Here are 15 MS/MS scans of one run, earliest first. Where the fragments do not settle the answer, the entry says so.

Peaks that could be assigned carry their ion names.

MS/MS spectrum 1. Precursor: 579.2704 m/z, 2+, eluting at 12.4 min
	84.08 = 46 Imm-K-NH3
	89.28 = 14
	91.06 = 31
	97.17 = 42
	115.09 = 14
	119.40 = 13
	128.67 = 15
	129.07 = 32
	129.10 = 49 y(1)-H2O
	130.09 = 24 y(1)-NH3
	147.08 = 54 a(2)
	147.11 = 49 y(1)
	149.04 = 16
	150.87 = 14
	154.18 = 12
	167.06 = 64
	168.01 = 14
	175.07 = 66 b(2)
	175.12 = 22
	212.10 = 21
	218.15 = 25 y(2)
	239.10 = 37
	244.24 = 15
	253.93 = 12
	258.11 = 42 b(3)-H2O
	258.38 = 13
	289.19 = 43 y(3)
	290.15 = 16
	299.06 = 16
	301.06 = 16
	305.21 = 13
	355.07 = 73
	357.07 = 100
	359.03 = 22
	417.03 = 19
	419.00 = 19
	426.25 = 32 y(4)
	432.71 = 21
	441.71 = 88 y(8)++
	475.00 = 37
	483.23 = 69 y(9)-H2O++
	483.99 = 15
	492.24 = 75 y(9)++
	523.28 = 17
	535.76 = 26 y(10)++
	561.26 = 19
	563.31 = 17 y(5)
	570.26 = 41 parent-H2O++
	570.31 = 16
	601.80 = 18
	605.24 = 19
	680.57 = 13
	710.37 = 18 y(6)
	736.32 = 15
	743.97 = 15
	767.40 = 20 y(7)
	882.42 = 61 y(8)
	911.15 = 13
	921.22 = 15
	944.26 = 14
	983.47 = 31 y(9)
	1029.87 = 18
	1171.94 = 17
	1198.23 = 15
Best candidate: SSTN[Deamidated]GFHHAAK 99%
Mods: deamidation on N4
Calculated monoisotopic mass: 1156.5261 Da
Error: +0.1 ppm
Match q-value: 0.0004
Species: Drosophila melanogaster
Order not shown by the fragments: none

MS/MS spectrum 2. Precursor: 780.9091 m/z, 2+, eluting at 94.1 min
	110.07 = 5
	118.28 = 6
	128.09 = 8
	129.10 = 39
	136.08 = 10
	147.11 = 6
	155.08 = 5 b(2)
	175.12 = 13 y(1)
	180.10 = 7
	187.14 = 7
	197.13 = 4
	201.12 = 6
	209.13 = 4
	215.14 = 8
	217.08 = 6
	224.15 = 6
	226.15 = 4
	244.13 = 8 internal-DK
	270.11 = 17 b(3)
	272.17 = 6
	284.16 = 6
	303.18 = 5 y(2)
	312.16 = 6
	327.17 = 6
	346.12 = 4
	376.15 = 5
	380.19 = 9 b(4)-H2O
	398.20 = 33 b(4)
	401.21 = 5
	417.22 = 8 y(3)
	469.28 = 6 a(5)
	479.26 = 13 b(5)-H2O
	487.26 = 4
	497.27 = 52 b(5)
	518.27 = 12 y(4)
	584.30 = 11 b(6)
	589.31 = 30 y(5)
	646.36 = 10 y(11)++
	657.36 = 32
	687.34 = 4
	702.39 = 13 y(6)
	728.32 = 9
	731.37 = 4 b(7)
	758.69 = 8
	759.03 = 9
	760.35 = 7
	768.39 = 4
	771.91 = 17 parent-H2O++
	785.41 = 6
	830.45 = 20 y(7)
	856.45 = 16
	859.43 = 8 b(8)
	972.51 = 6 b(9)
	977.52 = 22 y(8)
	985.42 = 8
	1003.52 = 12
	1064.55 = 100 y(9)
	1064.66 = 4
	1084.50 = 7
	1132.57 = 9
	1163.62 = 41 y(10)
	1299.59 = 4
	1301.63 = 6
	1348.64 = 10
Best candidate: [Delta:H(2)C(2)]-AGDKVSFQIATNQR 85%; else none of these 15%
Mods: an acetaldehyde adduct on the N-terminus
Calculated monoisotopic mass: 1559.8056 Da
Error: -1.3 ppm
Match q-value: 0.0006
Order not shown by the fragments: A1-G2

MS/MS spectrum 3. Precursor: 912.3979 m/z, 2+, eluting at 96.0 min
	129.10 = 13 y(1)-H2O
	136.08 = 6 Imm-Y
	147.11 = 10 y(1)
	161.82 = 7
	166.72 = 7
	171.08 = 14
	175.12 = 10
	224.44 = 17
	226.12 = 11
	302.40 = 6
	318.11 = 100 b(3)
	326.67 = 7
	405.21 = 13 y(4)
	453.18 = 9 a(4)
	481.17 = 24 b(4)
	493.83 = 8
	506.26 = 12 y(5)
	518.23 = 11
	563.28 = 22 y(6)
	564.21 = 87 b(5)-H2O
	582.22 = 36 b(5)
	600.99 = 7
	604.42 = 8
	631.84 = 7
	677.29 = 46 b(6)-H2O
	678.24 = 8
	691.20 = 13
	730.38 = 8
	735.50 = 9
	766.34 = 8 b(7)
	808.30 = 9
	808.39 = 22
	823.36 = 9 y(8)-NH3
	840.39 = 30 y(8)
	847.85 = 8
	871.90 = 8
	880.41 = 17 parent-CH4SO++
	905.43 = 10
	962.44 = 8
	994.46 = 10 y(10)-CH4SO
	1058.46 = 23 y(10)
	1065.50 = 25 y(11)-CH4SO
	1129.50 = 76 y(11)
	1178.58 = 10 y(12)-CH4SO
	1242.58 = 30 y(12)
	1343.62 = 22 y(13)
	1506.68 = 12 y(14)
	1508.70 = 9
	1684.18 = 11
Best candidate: [Acetyl]-SGMYTIAM[Oxidation]AYNGTGSNK 90%
Mods: acetylation on the N-terminus and oxidation on M8
Calculated monoisotopic mass: 1822.7866 Da
Error: -2.9 ppm
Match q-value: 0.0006
Species: Drosophila melanogaster
Order not shown by the fragments: S1-M3, M8-A9, Y10-N11, G14-N16

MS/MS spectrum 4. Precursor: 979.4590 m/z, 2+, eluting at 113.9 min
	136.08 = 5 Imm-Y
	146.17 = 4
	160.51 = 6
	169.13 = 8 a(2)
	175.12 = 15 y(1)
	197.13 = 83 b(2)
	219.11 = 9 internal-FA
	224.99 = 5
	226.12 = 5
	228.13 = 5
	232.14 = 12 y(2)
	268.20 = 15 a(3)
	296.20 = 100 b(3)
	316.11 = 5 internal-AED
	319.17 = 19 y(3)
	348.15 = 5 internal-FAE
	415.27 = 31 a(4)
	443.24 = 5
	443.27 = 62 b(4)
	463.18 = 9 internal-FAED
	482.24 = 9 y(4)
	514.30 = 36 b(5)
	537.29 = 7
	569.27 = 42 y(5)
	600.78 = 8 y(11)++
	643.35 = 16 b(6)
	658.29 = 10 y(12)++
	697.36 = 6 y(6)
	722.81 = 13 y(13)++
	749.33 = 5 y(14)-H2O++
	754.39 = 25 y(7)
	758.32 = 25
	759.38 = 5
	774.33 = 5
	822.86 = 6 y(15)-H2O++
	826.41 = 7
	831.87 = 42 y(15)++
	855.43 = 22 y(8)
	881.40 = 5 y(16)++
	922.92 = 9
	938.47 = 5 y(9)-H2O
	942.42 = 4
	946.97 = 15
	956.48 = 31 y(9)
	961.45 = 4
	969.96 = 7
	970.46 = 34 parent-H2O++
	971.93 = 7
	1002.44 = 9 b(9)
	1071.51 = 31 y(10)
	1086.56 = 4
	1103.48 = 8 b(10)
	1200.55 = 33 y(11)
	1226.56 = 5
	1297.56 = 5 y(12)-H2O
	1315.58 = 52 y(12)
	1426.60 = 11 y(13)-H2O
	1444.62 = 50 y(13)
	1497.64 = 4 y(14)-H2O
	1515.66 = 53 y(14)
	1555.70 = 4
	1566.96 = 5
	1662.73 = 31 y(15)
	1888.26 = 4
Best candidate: [Delta:H(2)C(2)]-IGVFAEDEDTTGKSYSGR 90%
Mods: an acetaldehyde adduct on the N-terminus
Calculated monoisotopic mass: 1956.9065 Da
Error: -1.6 ppm
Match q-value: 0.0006
Species: Drosophila melanogaster
Order not shown by the fragments: I1-G2

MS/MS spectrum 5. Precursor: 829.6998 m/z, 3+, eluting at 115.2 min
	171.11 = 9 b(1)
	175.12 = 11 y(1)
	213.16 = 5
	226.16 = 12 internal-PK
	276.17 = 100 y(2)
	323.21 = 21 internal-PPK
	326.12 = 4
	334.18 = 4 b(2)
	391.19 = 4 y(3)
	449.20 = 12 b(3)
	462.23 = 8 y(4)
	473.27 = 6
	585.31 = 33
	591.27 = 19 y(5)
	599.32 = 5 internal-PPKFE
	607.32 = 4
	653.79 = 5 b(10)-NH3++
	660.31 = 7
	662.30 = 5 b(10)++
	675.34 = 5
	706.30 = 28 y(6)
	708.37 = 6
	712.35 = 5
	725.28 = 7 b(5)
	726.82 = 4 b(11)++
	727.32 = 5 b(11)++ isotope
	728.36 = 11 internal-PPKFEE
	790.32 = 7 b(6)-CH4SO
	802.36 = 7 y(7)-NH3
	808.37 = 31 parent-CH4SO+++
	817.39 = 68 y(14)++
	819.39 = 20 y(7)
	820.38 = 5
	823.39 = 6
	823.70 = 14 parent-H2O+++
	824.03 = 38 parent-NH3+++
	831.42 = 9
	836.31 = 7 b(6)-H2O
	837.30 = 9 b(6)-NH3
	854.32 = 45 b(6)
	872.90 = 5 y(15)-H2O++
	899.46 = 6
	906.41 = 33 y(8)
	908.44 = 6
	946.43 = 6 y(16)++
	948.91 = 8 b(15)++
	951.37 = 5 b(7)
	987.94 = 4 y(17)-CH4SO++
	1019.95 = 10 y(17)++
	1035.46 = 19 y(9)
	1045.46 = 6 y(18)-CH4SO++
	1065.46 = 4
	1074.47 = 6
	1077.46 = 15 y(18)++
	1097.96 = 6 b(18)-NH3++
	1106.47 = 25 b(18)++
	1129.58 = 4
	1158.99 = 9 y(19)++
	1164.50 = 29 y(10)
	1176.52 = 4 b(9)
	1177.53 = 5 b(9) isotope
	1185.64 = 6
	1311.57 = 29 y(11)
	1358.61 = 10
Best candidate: [Acetyl]-KYDM[Oxidation]EEPPKFEESLDEADTR 90%
Mods: acetylation on the N-terminus and oxidation on M4
Calculated monoisotopic mass: 2486.0795 Da
Error: -0.8 ppm
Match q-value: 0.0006
Order not shown by the fragments: P8-K9

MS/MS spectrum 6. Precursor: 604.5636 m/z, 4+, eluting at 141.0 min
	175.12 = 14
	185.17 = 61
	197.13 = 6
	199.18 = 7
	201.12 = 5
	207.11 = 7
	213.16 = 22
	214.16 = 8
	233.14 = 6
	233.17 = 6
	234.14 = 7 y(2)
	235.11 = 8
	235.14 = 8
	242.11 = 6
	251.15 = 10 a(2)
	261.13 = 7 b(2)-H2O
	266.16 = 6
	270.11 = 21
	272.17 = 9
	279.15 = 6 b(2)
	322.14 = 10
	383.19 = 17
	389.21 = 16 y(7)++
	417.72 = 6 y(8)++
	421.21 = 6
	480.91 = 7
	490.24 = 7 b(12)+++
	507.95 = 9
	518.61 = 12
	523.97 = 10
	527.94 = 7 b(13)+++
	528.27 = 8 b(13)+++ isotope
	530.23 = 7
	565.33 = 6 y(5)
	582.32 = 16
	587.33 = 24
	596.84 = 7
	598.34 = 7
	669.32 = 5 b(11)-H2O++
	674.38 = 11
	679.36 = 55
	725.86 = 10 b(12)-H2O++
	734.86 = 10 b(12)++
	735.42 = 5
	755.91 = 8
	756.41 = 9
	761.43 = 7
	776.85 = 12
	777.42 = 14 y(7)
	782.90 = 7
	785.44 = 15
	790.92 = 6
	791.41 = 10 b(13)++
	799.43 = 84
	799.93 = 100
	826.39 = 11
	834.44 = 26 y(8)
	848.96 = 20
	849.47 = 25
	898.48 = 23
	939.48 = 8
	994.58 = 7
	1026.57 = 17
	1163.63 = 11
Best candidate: [Acetyl]-HVAENADKRYELIGPDAFISK 35%; else none of these 65%

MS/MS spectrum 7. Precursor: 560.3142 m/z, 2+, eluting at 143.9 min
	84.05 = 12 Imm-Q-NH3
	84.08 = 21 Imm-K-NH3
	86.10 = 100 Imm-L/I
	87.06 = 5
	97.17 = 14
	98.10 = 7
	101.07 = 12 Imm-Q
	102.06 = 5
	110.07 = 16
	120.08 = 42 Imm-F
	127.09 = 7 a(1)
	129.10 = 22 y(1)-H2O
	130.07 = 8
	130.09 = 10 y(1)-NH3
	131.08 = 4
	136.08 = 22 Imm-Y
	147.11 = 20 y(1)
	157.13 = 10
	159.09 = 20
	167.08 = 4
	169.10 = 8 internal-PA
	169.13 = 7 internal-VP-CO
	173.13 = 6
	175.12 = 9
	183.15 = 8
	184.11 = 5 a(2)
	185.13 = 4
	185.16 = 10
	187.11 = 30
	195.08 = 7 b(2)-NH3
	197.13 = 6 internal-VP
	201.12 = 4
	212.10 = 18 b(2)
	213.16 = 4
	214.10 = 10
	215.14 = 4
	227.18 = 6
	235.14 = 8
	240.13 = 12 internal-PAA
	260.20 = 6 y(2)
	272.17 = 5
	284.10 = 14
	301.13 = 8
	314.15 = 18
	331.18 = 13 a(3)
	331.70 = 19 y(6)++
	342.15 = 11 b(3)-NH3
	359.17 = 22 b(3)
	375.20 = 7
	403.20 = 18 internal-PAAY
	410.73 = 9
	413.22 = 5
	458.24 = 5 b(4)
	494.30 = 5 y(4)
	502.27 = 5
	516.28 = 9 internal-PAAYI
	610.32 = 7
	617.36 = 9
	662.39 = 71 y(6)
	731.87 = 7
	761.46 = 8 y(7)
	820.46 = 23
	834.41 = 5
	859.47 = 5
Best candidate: [Delta:H(2)C(2)]-QGFVPAAYIK 85%; else none of these 15%
Mods: an acetaldehyde adduct on the N-terminus
Calculated monoisotopic mass: 1118.6124 Da
Error: +1.3 ppm
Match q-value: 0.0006
Species: Drosophila melanogaster
Order not shown by the fragments: Q1-G2, P5-A6, A7-Y8

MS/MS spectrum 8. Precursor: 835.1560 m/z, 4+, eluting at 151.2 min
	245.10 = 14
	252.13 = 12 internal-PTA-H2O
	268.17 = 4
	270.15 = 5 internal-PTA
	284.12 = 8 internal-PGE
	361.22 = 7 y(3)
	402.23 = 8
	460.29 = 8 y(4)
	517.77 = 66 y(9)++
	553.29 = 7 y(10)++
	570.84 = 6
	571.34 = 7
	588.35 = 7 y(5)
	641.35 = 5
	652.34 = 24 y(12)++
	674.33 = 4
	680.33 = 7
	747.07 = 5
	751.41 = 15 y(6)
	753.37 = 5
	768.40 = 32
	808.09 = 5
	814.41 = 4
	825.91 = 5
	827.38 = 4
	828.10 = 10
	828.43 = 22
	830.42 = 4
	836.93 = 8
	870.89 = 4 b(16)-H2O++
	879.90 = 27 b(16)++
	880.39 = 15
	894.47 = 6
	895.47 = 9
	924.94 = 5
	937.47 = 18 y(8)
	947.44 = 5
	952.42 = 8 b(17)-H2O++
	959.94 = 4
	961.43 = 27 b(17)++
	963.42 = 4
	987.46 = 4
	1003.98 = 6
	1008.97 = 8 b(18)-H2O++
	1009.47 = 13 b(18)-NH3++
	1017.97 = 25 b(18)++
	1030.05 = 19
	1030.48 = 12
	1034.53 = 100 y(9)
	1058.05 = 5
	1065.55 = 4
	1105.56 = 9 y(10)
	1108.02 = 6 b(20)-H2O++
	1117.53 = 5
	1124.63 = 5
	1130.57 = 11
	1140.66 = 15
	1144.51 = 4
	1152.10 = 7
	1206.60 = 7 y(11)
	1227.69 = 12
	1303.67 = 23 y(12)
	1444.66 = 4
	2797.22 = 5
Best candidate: ADIN[Deamidated]YHDNKDGTVSVQYLPTAPGEYQVSVR 30%; else ADINYHDN[Deamidated]KDGTVSVQYLPTAPGEYQVSVR 30%; else ADINYHDNKDGTVSVQ[Deamidated]YLPTAPGEYQVSVR 25%; else none of these 15%
Same sequence; the site is what is uncertain.

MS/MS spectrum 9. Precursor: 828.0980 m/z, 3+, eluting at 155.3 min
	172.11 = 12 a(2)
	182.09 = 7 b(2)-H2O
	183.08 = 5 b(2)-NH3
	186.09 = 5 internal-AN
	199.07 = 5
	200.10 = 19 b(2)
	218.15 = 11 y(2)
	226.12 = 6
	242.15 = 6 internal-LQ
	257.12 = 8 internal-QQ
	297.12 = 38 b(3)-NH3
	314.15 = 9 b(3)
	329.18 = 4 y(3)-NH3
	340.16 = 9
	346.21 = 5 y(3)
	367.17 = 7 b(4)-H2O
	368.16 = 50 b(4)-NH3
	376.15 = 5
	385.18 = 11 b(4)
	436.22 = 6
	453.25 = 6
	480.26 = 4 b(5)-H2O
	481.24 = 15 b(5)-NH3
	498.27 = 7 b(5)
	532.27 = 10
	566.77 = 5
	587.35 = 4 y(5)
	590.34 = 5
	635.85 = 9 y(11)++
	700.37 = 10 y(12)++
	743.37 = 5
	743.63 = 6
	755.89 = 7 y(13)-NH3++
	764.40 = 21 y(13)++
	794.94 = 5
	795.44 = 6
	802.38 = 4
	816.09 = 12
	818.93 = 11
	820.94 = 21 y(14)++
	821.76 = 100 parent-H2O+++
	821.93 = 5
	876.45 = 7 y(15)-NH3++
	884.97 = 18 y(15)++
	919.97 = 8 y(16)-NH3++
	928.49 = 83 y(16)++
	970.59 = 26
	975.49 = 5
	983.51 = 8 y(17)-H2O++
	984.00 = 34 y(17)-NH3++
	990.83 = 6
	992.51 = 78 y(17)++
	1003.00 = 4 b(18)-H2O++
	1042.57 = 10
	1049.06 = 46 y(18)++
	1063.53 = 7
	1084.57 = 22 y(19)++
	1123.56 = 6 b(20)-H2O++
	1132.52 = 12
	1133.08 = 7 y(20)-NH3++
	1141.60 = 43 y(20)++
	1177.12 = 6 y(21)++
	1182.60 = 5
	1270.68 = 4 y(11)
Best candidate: QANALQSQLQEAQQRAEQLQAK with an M+1 precursor 99%
Mods: none
Calculated monoisotopic mass: 2480.2732 Da
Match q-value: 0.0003
Species: Drosophila melanogaster
Order not shown by the fragments: A12-E17, Q18-L19, A21-K22

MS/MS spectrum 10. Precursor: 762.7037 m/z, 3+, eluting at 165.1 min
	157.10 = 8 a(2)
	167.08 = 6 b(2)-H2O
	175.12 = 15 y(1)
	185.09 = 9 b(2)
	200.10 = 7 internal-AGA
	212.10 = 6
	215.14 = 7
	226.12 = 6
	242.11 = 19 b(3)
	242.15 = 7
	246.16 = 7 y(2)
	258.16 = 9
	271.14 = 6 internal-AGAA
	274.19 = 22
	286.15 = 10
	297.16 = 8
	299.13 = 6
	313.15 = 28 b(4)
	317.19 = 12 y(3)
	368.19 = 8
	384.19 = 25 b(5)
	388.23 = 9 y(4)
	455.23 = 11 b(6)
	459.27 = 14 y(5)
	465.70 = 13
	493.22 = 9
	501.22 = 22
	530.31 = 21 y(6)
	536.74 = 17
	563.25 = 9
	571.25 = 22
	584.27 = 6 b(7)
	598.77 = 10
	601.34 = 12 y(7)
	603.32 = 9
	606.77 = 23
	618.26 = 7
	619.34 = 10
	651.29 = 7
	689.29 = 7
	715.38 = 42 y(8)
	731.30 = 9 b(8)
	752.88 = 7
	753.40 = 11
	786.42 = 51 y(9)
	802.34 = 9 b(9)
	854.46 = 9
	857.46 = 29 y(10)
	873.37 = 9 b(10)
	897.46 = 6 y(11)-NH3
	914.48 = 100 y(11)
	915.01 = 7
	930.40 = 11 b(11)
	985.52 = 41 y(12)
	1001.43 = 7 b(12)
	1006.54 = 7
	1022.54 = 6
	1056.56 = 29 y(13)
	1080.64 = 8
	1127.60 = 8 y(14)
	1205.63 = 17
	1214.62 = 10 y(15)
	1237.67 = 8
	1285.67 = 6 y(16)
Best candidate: [Acetyl]-AAGAAAEM[Oxidation]AAGAASAAAGAANAAAAAAR 75%; else none of these 25%

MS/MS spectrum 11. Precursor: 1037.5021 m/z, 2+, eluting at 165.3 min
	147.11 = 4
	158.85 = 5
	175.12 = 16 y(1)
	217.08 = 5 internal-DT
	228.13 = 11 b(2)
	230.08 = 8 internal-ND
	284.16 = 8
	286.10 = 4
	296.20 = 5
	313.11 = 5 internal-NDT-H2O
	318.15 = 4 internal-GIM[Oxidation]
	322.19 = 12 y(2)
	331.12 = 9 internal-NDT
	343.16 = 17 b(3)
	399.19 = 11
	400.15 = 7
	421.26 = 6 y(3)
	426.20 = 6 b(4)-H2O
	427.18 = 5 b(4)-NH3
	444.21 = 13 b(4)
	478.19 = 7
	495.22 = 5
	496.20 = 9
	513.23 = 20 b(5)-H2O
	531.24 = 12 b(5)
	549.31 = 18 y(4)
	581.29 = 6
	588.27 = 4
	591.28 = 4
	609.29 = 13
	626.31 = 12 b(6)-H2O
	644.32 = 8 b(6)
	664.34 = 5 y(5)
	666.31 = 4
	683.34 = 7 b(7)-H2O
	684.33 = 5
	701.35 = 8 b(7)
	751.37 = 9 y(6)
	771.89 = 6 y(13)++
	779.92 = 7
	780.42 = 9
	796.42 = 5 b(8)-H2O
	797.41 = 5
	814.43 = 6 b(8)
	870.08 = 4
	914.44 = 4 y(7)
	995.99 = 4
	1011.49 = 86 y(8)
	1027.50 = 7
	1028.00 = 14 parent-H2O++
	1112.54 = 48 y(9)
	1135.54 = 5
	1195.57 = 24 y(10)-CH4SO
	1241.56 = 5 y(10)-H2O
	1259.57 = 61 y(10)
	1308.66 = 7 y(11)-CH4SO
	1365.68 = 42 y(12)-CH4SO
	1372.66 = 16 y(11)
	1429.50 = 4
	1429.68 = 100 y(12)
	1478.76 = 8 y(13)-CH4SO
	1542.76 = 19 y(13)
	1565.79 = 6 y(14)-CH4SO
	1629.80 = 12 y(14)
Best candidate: LNDTSIGIM[Oxidation]TPYSDQVFR with an M+1 precursor 99%
Mods: oxidation on M9
Calculated monoisotopic mass: 2071.9885 Da
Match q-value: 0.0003
Species: Drosophila melanogaster
Order not shown by the fragments: L1-N2

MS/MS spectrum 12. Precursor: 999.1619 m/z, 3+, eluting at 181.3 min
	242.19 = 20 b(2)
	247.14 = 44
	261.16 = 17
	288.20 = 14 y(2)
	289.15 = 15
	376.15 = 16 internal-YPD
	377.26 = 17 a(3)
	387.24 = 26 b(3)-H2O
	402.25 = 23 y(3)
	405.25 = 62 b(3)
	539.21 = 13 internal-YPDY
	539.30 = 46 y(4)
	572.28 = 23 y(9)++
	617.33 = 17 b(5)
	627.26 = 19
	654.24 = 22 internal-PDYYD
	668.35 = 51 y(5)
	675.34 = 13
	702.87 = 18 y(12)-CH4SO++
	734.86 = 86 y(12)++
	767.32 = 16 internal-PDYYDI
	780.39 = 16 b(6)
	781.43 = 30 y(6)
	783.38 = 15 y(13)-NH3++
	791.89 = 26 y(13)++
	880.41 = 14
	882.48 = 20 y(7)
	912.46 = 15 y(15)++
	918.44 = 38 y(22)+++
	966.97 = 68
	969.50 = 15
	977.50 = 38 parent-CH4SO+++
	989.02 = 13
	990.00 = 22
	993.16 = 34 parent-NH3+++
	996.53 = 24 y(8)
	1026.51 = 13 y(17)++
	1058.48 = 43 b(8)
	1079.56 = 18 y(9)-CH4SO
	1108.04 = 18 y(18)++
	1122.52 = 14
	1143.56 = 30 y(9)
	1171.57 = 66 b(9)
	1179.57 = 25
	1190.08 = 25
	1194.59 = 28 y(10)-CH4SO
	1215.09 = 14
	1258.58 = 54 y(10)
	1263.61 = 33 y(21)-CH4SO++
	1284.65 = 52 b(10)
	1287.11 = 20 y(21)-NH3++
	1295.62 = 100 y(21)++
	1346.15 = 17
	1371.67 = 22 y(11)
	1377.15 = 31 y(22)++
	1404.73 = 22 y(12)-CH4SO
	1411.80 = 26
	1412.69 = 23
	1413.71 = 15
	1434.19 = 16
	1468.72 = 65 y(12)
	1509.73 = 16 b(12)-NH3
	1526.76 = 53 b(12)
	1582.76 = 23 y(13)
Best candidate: KIYPDYYDIIQNPIDM[Oxidation]NTIEHNIR with an M+1 precursor 99%
Mods: oxidation on M16
Calculated monoisotopic mass: 2993.4593 Da
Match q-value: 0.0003
Order not shown by the fragments: K1-I2, P4-D5, I23-R24

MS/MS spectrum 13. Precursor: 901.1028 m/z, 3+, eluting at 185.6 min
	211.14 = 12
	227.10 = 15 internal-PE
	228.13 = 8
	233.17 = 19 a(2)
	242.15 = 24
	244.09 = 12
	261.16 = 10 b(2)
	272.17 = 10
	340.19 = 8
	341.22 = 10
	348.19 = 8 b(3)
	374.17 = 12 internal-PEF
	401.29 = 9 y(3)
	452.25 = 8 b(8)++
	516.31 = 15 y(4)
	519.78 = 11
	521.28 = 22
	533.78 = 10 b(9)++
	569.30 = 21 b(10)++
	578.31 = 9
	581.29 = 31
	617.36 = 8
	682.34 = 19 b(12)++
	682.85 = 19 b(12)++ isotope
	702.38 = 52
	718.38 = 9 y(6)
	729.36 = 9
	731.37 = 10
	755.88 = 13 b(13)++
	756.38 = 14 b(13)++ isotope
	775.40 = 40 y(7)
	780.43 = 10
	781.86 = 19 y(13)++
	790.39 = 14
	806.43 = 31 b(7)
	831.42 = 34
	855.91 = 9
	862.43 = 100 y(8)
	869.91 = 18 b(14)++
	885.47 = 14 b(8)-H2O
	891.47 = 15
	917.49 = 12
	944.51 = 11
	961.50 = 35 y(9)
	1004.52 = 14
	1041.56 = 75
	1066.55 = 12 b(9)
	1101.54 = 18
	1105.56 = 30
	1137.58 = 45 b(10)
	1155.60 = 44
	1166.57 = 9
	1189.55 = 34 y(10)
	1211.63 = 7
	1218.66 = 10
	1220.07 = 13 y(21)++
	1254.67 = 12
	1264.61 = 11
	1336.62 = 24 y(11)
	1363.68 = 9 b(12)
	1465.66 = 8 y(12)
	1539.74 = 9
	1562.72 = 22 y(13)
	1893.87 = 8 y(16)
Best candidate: LFSIAHHPYAPEFC[Nethylmaleimide]VSGSDDILR with an M+2 precursor 99%
Mods: N-ethylmaleimide on C14
Calculated monoisotopic mass: 2698.2850 Da
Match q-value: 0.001
Species: Drosophila melanogaster
Order not shown by the fragments: L1-F2, I4-H7, S18-D19, I21-R23

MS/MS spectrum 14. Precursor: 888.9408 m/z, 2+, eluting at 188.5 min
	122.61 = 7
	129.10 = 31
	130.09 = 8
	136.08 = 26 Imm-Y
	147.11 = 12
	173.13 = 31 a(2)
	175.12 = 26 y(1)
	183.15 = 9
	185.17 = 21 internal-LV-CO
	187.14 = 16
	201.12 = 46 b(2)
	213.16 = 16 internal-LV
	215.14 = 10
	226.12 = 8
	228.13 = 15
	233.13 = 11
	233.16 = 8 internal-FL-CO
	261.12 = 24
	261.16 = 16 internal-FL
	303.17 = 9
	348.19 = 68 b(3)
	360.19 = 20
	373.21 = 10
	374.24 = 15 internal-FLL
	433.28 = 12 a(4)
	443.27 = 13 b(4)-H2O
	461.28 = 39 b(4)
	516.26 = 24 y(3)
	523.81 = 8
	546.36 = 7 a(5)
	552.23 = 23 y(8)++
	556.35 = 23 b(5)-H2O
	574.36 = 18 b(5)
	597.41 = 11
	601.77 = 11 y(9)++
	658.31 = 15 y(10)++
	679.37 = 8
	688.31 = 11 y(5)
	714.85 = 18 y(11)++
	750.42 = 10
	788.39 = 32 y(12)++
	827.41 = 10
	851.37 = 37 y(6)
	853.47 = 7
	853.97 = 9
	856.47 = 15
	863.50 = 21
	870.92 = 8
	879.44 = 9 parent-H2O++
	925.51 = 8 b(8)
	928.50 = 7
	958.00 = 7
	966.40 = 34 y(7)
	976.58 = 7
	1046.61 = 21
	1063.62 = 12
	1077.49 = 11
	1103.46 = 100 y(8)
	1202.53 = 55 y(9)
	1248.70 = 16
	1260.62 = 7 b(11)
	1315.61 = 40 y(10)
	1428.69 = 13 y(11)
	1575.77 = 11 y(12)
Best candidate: TVFLLVHDYGDC[Nethylmaleimide]LR with an M+1 precursor 99%
Mods: N-ethylmaleimide on C12
Calculated monoisotopic mass: 1774.8712 Da
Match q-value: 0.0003
Species: Drosophila melanogaster
Order not shown by the fragments: T1-V2, G10-D11, C12-L13

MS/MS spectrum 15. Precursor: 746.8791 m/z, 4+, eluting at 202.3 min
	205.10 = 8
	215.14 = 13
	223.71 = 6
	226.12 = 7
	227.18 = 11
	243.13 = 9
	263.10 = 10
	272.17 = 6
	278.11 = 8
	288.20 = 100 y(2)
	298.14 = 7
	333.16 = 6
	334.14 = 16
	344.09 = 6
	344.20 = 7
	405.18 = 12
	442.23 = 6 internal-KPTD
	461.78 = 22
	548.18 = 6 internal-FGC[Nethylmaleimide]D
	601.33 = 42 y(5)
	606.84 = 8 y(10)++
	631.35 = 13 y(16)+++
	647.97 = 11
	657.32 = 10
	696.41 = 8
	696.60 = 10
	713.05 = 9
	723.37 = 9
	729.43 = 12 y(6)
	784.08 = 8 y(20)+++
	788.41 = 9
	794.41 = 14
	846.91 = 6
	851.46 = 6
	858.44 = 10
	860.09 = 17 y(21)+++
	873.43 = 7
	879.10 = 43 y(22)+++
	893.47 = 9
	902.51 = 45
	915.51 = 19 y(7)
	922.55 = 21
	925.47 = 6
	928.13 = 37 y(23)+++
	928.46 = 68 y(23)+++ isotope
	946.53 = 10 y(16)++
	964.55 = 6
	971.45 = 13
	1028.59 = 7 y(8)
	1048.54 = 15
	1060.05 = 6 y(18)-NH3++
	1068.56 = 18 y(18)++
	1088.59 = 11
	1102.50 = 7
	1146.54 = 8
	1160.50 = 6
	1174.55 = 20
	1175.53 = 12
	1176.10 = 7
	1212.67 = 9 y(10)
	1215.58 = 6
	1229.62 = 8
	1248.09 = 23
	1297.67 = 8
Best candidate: SIFGC[Nethylmaleimide]DVEDLRPQANPSLWKPTDIR with an M+2 precursor 99%
Mods: N-ethylmaleimide on C5
Calculated monoisotopic mass: 2981.4705 Da
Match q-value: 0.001
Species: Drosophila melanogaster
Order not shown by the fragments: S1-I2, D6-V7, E8-D9, L10-N15, P16-S17, P21-D23, I24-R25

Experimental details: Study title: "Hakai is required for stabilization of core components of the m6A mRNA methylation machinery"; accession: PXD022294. The sample was prepared from Drosophila melanogaster. The sample: strain: S2R+; material: cells; genotype: control knockdown (lacZ dsRNA). The peptides come from proteins digested with trypsin. Measured on Q Exactive Plus (HCD).